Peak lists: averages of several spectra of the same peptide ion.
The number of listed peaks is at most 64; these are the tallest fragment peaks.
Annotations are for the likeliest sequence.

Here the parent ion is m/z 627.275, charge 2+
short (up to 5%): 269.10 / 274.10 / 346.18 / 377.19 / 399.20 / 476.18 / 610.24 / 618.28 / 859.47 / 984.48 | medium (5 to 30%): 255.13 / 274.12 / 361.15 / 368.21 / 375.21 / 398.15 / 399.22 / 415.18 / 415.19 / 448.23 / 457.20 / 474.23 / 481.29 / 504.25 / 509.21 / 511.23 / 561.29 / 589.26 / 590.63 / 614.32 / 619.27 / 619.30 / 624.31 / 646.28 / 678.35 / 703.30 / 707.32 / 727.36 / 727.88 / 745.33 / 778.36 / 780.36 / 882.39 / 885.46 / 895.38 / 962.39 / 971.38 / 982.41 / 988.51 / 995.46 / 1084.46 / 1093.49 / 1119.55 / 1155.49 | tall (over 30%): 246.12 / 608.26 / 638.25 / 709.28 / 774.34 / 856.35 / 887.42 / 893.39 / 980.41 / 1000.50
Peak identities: 377.19 = y3+ +MAR, 448.23 = y4+ +A, 608.26 = y5+ +C(cam), 707.32 = y6+ +V, 778.36 = y7+ +A, 893.39 = y8+ +D, 980.41 = y9+ +S, 1093.49 = y10+ +L, 274.12 = b2+ +C(cam)L, 361.15 = b3+ +S, 476.18 = b4+ +D, 646.28 = b6+ +AV, 962.39 = y9-H2O+, 246.12 = a2+, 618.28 = a6+, 274.10 = int. SDA
ID: C(cam)LSDAVC(cam)AMAR
Reliability: almost certain
Mods: carbamidomethylation on C1 and carbamidomethylation on C7; Formula: C48H84N16O17S3; Calculated monoisotopic mass: 1252.5362 Da; Explained intensity: 35%; Bonds covered: 8 of 10

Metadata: The material is from Zea mays. Acquired with CID fragmentation.